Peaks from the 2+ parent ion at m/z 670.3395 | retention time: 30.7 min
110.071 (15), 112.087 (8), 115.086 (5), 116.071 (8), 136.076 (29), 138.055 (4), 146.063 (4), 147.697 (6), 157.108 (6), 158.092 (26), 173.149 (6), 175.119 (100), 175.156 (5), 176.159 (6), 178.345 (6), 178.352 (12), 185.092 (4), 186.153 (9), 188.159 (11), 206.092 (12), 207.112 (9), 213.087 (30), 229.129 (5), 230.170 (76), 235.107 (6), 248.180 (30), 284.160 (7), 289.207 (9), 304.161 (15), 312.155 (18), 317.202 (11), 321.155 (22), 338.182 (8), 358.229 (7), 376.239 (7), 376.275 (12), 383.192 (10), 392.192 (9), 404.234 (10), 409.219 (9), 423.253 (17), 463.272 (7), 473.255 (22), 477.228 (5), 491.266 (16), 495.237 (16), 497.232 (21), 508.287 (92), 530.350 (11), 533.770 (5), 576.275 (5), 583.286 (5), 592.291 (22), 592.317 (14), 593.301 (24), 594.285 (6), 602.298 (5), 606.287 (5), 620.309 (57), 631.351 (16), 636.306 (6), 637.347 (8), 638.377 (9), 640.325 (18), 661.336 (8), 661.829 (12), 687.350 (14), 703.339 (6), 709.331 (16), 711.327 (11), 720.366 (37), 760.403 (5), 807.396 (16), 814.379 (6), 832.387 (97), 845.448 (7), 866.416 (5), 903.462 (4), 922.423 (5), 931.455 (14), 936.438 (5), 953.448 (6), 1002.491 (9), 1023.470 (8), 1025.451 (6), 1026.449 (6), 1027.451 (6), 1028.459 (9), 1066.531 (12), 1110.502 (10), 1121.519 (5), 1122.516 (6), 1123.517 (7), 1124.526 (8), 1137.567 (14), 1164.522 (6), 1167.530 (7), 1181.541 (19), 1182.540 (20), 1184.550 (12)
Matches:
1) [TMT6plex]-SSSEPDVAYR - 0.99
Elemental formula: C54[13C]4H91N14[15N]O21
Mass error: +1.9 ppm
Backbone bonds with an ion: 8 of 9
Observed mass: 1338.664 Da
Identified fragments: 175.119 [y1] | 338.182 [y2] | 409.219 [y3] | 508.287 [y4] | 720.366 [y6] | 936.438 [y8] | 1023.470 [y9] | 317.202 [b1] | 404.234 [b2] | 491.266 [b3] | 620.309 [b4] | 832.387 [b6] | 931.455 [b7] | 1002.491 [b8] | 157.108 [y1-H2O] | 158.092 [y1-NH3] | 321.155 [y2-NH3] | 392.192 [y3-NH3] | 606.287 [y5-NH3] | 703.339 [y6-NH3] | 473.255 [b3-H2O] | 602.298 [b4-H2O] | 814.379 [b6-H2O] | 289.207 [a1] | 376.239 [a2] | 463.272 [a3] | 592.317 [a4] | 903.462 [a7] | 661.336 [parent-H2O++] | 661.829 [parent-NH3++] | 185.092 [internal PD-CO] | 207.112 [internal AY-CO] | 213.087 [internal PD] | 235.107 [internal AY] | 312.155 [internal PDV] | 383.192 [internal PDVA] | 112.087 [Imm-R-NH3] | 136.076 [Imm-Y] | 230.170 [intact tag]

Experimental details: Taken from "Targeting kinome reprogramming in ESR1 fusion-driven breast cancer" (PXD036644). The study's record names Homo sapiens and Mus musculus. Conditions of this sample: material: patient-derived xenograft tumor; clinical group: ER-positive breast cancer; fraction: 05. Digestion was done with trypsin. Recorded with HCD fragmentation (instrument: LTQ Orbitrap).